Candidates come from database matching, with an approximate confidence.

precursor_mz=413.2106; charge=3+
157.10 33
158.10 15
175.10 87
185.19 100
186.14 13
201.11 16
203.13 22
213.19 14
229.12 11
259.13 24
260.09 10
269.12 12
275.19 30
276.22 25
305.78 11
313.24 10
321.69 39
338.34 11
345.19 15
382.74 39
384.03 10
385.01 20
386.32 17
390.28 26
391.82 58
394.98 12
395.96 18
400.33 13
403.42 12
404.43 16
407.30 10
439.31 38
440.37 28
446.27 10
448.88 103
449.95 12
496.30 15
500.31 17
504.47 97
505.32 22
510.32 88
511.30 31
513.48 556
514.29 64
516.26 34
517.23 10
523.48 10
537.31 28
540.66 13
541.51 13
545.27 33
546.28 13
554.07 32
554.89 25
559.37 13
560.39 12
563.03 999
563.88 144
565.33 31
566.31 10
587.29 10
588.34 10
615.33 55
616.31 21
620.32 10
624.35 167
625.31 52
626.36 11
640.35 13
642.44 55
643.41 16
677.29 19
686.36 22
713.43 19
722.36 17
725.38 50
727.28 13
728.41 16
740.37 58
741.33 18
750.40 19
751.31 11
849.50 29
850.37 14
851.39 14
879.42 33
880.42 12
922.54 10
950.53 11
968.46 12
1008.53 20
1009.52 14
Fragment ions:
175.10  y1 +R
439.31  y3 +YT
510.32  y4 +A
740.37  y6 +DD
448.88  y7 2+ +R
513.48  y8 2+ +E
563.03  y9 2+ +V
157.10  y1-H2O
879.42  y7-NH3
504.47  y8-H2O 2+
185.19  a2
511.30  y4 isotope
741.33  y6 isotope
880.42  y7-NH3 isotope
Ranked matches: {"IVERDDAYTR": "99%"}
Mods: none | Formula: C52H84N16O19 | Precursor error: +0.1 ppm | Intensity explained: 55% | Cleavages seen: 7 of 9 | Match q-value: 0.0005 | Precursor neutral mass: 1236.610 Da | Residues whose order the peaks leave open: Y8-T9

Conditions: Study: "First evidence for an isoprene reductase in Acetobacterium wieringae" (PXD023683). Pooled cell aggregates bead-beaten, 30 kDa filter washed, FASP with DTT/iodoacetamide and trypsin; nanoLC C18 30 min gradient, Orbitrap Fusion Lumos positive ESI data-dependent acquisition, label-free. Digested with trypsin. Instrument: Orbitrap Fusion Lumos; fragmentation: HCD. Low-resolution MS/MS; allow 0.5 m/z on fragment masses.